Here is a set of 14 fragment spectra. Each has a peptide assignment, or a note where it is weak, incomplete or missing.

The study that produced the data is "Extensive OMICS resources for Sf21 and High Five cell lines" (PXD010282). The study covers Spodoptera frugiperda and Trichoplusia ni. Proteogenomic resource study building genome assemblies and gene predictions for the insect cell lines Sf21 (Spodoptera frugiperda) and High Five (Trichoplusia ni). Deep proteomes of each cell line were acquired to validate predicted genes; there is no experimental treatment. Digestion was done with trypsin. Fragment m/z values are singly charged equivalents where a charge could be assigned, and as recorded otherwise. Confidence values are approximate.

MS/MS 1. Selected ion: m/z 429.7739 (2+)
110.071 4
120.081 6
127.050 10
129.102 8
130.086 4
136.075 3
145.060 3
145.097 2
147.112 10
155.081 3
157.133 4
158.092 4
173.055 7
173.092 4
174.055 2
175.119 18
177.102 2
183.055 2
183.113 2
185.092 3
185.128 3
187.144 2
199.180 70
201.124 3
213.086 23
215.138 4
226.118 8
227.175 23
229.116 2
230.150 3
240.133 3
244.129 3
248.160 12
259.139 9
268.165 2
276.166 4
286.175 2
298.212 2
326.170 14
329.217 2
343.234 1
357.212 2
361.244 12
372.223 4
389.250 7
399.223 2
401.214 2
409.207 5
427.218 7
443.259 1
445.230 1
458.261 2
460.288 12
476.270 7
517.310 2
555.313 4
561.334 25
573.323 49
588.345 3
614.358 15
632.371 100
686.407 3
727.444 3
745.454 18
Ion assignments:
- 175.119: y1 +R
- 276.166: y2 +T
- 389.250: y3 +L
- 460.288: y4 +A
- 561.334: y5 +T
- 632.371: y6 +A
- 745.454: y7 +L
- 227.175: b2 +LL
- 298.212: b3 +A
- 158.092: y1-NH3
- 259.139: y2-NH3
- 372.223: y3-NH3
- 443.259: y4-NH3
- 614.358: y6-H2O
- 727.444: y7-H2O
- 199.180: a2
- 145.097: int. AT-CO
- 155.081: int. AT-H2O
- 157.133: int. LA-CO
- 173.092: int. AT
- 185.128: int. LA
- 187.144: int. LT-CO
- 215.138: int. LT
- 226.118: int. ATA-H2O
- 244.129: int. ATA
- 268.165: int. LAT-H2O
- 286.175: int. LAT
- 357.212: int. LATA
Top hit: LLATALTR (prob. 98%)
Mods: none
Mass error: -0.2 ppm
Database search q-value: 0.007

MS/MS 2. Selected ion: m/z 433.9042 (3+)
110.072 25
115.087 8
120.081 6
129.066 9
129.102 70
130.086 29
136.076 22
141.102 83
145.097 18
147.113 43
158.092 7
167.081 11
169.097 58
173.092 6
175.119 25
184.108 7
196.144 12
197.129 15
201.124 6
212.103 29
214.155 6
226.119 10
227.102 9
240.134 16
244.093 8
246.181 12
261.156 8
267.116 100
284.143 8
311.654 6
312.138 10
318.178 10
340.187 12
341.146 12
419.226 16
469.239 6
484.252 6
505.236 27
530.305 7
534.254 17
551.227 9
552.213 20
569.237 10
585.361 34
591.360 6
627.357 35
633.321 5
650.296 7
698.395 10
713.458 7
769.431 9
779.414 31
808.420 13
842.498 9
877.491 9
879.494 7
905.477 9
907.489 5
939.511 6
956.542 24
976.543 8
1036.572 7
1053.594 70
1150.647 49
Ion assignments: none
Top hit: none found

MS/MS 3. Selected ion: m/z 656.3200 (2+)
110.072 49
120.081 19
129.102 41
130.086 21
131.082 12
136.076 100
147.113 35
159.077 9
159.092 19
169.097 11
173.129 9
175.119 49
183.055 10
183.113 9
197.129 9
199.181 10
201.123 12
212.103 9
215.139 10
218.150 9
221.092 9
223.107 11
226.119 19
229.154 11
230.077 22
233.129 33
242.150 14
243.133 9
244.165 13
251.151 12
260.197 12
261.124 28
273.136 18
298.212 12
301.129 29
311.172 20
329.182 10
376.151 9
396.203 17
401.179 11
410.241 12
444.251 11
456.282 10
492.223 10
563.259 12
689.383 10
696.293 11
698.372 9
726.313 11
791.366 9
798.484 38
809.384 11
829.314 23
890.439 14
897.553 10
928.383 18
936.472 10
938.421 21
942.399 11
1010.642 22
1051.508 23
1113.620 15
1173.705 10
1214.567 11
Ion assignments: none
Top hit: unidentified

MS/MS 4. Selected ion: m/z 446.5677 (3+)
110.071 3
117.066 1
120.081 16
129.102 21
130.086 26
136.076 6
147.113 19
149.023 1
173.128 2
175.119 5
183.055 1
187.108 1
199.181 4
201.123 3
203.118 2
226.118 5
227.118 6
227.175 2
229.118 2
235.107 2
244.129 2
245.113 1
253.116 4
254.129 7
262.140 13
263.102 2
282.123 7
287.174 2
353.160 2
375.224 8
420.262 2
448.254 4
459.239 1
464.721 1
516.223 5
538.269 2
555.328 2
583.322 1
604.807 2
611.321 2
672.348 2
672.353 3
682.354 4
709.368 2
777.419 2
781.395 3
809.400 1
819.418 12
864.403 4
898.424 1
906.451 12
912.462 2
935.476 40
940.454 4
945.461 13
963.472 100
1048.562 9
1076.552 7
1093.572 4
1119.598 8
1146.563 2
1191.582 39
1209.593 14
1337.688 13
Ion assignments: none
Top hit: no peptide assigned

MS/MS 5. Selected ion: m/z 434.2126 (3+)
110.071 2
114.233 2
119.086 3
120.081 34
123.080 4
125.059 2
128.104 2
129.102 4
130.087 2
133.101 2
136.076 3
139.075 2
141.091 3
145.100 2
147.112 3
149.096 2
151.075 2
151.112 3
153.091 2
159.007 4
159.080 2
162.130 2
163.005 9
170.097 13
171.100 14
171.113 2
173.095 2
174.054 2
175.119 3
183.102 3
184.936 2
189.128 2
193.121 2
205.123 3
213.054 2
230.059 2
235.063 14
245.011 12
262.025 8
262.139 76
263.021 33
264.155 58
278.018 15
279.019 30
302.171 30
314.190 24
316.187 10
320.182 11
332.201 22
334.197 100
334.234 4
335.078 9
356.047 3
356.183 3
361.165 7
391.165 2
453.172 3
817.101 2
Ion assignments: none
Top hit: not identified

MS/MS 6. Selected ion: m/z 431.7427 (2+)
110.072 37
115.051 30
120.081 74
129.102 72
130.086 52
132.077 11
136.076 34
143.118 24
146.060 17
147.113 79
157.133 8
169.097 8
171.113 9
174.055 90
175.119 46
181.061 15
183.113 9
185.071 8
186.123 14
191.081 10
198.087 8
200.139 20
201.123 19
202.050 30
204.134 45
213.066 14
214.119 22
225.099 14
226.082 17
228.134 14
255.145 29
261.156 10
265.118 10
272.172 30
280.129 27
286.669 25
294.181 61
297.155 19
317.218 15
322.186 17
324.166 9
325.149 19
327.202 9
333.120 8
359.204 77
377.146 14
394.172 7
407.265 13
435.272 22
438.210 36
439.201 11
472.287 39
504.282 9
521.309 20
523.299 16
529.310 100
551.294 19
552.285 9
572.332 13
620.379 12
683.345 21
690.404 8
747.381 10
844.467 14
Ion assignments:
- 147.113: y1 +K
- 294.181: y2 +F
- 407.265: y3 +I
- 521.309: y4 +N
- 261.156: y4^2
- 620.379: y5 +V
- 129.102: y1-H2O
- 130.086: y1-NH3
- 504.282: y4-NH3
- 359.204: y6-NH3^2
- 225.099: b2-H2O
- 226.082: b2-NH3
- 324.166: b3-H2O
- 325.149: b3-NH3
- 438.210: b4-H2O
- 551.294: b5-H2O
- 327.202: int. VNI
- 120.081: Imm-F
Top hit: QNVNIFK (prob. 90%)
Mods: none
Mass error: -0.0 ppm
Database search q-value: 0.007

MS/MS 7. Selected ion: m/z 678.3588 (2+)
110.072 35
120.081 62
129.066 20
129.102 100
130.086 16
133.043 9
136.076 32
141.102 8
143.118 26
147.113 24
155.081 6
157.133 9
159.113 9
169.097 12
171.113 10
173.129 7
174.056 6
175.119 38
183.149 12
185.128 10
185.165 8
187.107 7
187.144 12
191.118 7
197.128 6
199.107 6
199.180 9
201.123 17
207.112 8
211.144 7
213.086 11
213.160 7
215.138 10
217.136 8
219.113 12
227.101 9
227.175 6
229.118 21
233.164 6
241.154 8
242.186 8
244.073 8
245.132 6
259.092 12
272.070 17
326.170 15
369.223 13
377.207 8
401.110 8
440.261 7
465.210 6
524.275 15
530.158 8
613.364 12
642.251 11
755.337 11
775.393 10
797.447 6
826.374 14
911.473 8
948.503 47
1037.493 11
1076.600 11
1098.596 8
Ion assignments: none
Top hit: none found

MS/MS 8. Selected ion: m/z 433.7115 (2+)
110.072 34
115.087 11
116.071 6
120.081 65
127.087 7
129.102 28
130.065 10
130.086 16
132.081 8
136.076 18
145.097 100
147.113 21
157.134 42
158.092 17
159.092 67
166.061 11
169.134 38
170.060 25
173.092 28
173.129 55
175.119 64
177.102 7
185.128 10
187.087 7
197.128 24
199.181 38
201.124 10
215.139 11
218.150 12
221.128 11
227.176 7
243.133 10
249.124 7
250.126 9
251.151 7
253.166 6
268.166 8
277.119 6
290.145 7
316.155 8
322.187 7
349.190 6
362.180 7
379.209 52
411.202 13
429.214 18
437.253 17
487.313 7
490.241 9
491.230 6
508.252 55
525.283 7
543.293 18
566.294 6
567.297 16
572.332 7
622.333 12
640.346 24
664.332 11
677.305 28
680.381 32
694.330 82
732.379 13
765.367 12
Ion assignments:
- 175.119: y1 +R
- 322.187: y2 +F
- 379.209: y3 +G
- 508.252: y4 +E
- 694.330: y5 +W
- 765.367: y6 +A
- 173.092: b2 +TA
- 158.092: y1-NH3
- 362.180: y3-NH3
- 490.241: y4-H2O
- 491.230: y4-NH3
- 677.305: y5-NH3
- 145.097: a2
- 120.081: Imm-F
- 159.092: Imm-W
Top hit: TAWEGFR (prob. 95%)
Mods: none
Mass error: +0.2 ppm
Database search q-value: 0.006

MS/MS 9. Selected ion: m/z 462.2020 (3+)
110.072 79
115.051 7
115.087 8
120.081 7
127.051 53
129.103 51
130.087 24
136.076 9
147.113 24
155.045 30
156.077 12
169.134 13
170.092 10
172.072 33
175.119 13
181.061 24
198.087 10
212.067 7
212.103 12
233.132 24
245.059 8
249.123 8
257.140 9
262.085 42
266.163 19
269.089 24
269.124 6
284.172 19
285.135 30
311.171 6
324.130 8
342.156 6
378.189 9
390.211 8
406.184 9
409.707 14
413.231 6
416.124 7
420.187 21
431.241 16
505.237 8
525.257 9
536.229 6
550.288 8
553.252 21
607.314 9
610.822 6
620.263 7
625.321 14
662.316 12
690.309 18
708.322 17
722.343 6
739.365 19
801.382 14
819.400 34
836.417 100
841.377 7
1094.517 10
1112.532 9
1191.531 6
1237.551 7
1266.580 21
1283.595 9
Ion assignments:
- 175.119: y1 +R
- 390.211: y3 +SQ
- 505.237: y4 +D
- 620.263: y5 +D
- 324.130: b3 +EGH
- 110.072: Imm-H
Top hit: EGHPAC[Carbamidomethyl]LDDSQR (prob. 75%); other (prob. 25%)

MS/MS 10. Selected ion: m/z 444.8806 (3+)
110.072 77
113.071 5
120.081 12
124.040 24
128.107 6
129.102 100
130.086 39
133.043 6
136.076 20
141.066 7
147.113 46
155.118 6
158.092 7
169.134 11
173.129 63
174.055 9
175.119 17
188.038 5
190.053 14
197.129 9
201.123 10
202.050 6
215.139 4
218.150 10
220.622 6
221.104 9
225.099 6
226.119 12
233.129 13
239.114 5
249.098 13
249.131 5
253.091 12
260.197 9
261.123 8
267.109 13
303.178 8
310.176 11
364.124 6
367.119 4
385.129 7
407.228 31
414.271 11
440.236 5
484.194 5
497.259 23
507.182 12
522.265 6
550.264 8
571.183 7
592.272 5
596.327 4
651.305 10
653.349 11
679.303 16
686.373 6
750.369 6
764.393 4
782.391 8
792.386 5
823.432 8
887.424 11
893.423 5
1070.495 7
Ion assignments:
- 147.113: y1 +K
- 310.176: y2 +Y
- 407.228: y3 +P
- 190.053: b1 +[Acetyl]-M[Oxidation]
- 571.183: b4 +EHD
- 129.102: y1-H2O
- 130.086: y1-NH3
- 507.182: b4-CH4SO
- 110.072: Imm-H
- 136.076: Imm-Y
Top hit: [Acetyl]-M[Oxidation]EHDINKPYK (prob. 55%); other (prob. 45%)

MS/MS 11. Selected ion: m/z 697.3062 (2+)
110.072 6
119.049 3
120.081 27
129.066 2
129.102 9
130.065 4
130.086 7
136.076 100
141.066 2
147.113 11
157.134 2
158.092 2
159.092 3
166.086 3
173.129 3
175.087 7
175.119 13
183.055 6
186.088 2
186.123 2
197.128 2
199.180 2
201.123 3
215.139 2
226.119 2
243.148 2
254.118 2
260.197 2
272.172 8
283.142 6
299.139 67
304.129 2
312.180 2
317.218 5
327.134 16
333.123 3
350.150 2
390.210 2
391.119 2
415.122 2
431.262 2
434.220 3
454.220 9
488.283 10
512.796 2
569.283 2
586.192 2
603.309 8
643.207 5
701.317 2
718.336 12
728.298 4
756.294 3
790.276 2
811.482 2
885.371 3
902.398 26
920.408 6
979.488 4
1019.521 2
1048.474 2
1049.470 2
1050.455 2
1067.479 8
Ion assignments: none
Top hit: no peptide assigned

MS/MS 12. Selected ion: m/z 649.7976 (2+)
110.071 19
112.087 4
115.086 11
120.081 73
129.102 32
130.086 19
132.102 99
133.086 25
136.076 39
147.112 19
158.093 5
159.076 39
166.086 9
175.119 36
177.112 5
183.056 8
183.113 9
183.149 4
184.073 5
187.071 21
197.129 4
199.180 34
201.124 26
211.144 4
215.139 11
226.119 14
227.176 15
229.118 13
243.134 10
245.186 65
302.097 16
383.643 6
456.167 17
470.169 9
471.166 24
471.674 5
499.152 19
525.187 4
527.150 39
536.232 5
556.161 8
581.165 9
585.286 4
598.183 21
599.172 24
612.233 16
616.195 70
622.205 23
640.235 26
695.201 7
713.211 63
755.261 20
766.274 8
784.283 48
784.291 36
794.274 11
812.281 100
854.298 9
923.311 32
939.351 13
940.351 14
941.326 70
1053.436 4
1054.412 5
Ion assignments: none
Top hit: unknown

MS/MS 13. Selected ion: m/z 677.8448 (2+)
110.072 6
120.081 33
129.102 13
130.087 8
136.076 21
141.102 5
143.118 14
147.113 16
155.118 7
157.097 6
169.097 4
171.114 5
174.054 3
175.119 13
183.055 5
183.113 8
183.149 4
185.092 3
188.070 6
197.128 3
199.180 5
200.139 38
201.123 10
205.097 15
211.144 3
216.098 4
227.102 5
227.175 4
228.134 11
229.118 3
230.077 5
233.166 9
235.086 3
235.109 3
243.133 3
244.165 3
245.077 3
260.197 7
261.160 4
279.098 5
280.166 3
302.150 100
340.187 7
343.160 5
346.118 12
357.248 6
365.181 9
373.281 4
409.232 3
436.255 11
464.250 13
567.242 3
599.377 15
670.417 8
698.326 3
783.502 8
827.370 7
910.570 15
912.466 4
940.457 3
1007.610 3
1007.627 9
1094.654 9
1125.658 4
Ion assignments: none
Top hit: not identified

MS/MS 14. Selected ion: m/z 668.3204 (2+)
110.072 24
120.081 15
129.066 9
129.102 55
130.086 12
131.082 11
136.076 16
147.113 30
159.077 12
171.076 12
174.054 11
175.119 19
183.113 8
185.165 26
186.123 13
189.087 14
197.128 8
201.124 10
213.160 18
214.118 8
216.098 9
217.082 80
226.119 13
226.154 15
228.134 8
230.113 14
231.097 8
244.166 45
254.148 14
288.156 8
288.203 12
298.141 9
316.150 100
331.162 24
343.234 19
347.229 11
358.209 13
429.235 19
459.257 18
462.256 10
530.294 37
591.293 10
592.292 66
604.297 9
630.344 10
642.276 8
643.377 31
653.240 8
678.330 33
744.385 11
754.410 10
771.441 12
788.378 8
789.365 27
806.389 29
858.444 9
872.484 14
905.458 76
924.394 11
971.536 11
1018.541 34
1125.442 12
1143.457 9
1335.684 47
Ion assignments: none
Top hit: no reliable match